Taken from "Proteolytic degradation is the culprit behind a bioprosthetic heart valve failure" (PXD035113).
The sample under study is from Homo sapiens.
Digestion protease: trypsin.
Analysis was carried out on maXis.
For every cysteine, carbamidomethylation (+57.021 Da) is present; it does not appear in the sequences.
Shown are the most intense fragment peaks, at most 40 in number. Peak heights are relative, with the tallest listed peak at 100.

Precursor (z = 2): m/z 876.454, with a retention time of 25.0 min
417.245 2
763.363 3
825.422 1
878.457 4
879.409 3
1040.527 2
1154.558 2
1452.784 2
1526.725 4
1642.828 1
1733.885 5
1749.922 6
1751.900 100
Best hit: ILAGDKNYITMDELR
Conf.: fairly confident, 90%
Calculated monoisotopic mass: 1750.8924 Da; Share of listed intensity explained: 81%; Backbone bonds with an ion: 4 of 14; Protein's organism: Homo sapiens
Annotated peaks:
y3	417.25
y13 2+	763.36
y8	1040.53
y9	1154.56
parent	1751.90